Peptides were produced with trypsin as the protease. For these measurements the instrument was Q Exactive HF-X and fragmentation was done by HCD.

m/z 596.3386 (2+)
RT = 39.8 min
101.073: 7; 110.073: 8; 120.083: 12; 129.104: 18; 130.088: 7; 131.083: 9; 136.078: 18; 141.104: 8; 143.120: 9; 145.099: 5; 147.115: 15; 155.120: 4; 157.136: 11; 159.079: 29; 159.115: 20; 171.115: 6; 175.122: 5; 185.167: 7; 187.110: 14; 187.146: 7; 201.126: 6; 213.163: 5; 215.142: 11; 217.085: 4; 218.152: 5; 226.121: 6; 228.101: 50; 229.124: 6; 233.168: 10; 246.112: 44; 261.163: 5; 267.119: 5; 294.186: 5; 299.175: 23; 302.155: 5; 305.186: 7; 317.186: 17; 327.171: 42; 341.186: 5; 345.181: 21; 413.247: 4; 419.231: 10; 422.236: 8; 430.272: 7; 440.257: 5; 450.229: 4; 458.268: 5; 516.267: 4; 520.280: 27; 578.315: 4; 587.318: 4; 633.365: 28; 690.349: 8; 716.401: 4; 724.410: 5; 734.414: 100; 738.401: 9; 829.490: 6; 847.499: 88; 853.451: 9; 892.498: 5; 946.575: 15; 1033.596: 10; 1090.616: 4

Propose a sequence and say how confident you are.
TGSVITLTNSAK
Assignment confidence: confident
Other possibilities: none

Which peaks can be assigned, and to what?
129.104 -> y1-H2O | 130.088 -> y1-NH3 | 131.083 -> a2 | 147.115 -> y1 | 159.079 -> b2 | 159.115 -> int SV-CO | 185.167 -> int VI-CO | 187.110 -> int SV | 187.146 -> int IT-CO | 201.126 -> y2-NH3 | 213.163 -> int VI | 215.142 -> int IT | 218.152 -> y2 | 228.101 -> b3-H2O | 246.112 -> b3 | 305.186 -> y3 | 317.186 -> y6(2+) | 327.171 -> b4-H2O | 345.181 -> b4 | 419.231 -> y4 | 430.272 -> a5 | 440.257 -> b5-H2O | 458.268 -> b5 | 520.280 -> y5 | 633.365 -> y6 | 716.401 -> y7-H2O | 734.414 -> y7 | 829.490 -> y8-H2O | 847.499 -> y8 | 946.575 -> y9 | 1033.596 -> y10 | 1090.616 -> y11

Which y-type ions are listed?
y1, y2, y3, y4, y5, y6, y7, y8, y9, y10 and y11.

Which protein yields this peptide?
Lysin (C122C_1917, A0ABM9UYV9, Leuconostoc gasicomitatum), residues 92 to 103.

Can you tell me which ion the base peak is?
m/z 734.414 corresponds to y7, i.e. the last 7 residues (TLTNSAK), charge 1+.

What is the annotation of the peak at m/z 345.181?
Peak at m/z 345.181, assigned b4: the first 4 residues (TGSV), charge 1+.